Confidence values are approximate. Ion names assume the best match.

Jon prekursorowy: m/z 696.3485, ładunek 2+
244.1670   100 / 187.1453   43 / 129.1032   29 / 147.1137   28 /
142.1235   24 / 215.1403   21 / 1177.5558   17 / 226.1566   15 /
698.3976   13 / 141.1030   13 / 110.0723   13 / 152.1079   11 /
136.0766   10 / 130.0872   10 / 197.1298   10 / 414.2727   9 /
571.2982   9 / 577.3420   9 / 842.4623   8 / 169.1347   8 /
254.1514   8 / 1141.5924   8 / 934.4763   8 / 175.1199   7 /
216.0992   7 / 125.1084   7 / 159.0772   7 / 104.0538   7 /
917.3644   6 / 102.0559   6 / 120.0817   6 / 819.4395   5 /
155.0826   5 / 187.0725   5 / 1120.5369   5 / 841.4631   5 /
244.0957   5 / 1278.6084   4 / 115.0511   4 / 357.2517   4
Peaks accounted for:
imm. E 102.0559
int GG 115.0511
y1-18 129.1032
y1-17 130.0872
imm. Y 136.0766
y1 147.1137
int TG 159.0772
int GE 187.0725
a2 187.1453
b2-18 197.1298
b2 215.1403
int TGG 216.0992
y2-18 226.1566
int GGE 244.0957
y2 244.1670
b3-18 254.1514
y3 357.2517
y4 414.2727
y5 577.3420
y7 819.4395
y8 934.4763
y10 1120.5369
y11 1177.5558
y12 1278.6084
Rank 1: LTGGEDNQYGIPK
How sure: confident
Formula: C60H94N16O22
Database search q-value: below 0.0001
Precursor neutral mass: 1390.682 Da

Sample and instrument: Sample origin: Candida albicans. Sample details: material: isolated mitochondria; extract: FASP trypsin digest. Proteins were digested with trypsin. Spectra were acquired by HCD fragmentation; the instrument was LTQ Orbitrap Elite.